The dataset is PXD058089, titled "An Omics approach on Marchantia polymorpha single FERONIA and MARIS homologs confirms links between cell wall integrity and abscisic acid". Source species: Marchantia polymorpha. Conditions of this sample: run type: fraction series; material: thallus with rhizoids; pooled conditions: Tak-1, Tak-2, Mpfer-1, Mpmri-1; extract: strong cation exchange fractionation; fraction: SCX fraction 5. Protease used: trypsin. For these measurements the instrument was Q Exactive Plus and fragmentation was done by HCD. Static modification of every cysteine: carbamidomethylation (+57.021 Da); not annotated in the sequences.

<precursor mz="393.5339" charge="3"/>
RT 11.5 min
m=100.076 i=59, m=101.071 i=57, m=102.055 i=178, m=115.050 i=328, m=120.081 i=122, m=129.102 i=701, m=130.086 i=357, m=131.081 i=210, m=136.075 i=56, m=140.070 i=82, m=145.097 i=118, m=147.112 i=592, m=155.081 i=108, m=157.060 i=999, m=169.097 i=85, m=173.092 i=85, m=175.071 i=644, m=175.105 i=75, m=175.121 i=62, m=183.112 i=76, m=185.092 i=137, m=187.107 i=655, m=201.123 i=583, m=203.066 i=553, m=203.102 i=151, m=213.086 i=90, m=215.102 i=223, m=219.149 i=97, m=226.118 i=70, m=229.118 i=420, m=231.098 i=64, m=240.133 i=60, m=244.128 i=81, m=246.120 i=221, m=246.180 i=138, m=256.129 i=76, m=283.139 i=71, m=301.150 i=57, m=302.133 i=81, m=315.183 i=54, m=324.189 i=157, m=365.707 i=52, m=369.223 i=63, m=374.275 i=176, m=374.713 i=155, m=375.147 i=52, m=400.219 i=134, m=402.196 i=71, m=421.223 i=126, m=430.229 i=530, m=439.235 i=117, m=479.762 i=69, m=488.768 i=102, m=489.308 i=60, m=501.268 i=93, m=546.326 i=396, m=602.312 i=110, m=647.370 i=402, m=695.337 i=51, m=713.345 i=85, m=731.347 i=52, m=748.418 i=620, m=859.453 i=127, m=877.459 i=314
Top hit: SDVETTGDKVK 99%
Modifications: none
Elemental formula: C48H83N13O21
Precursor mass error: -2.4 ppm
Bond coverage: 8 of 10
Order taken from the database: S1-D2, G7-D8
Ions assigned:
- immonium E, 102.055
- y1-H2O, 129.102
- y1-NH3, 130.086
- y1, 147.112
- a2, 175.071
- internal TT-CO, 175.105
- internal TT-H2O, 185.092
- internal DV-CO, 187.107
- internal VE-CO, 201.123
- b2, 203.066
- internal TT, 203.102
- internal ET-H2O, 213.086
- internal DV, 215.102
- internal VE, 229.118
- internal ET, 231.098
- internal DK, 244.128
- y2, 246.180
- internal GDK, 301.150
- b3, 302.133
- y6-H2O^2, 315.183
- y6^2, 324.189
- y7-H2O^2, 365.707
- y3, 374.275
- y7^2, 374.713
- internal TTGD, 375.147
- internal GDKV, 400.219
- internal TGDK, 402.196
- y8-H2O^2, 430.229
- y8^2, 439.235
- y9-H2O^2, 479.762
- y9^2, 488.768
- y5, 546.326
- y6, 647.370
- y7, 748.418
- y8-H2O, 859.453
- y8, 877.459